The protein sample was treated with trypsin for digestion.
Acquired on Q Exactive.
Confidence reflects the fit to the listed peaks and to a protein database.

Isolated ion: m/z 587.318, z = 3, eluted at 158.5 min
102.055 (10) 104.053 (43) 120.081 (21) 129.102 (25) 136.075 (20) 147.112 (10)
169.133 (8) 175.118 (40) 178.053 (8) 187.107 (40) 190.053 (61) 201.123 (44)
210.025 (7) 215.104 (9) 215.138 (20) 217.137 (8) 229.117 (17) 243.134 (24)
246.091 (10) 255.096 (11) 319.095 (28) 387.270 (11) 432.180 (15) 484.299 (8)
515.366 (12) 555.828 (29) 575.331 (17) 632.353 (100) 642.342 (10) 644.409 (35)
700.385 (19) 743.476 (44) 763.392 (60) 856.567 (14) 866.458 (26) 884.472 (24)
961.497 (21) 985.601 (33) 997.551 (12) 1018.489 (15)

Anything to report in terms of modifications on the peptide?
The answer is no.

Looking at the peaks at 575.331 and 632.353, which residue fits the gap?
The gap equals 57.022 and corresponds to glycine (G), which has a residue mass of 57.021.

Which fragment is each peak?
175.118 = y1; 387.270 = y3; 575.331 = y5; 632.353 = y6; 763.392 = y7; 243.134 = b2; 700.385 = b6; 884.472 = b8; 997.551 = b9; 866.458 = b8-H2O; 215.138 = a2; 201.123 = int(SI); 246.091 = int(MGG); 102.055 = Imm-E; 104.053 = Imm-M

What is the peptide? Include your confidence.
1. LEIKTDPSIMGGMIVR	firm, 99%

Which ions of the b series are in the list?
b2, b6, b8 and b9.

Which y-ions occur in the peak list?
y1, y3, y5, y6 and y7.

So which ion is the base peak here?
m/z 632.353 corresponds to y6, i.e. the last 6 residues (GGMIVR), charge 1+.

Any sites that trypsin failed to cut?
Cleavage did not occur after K4; the total is 1.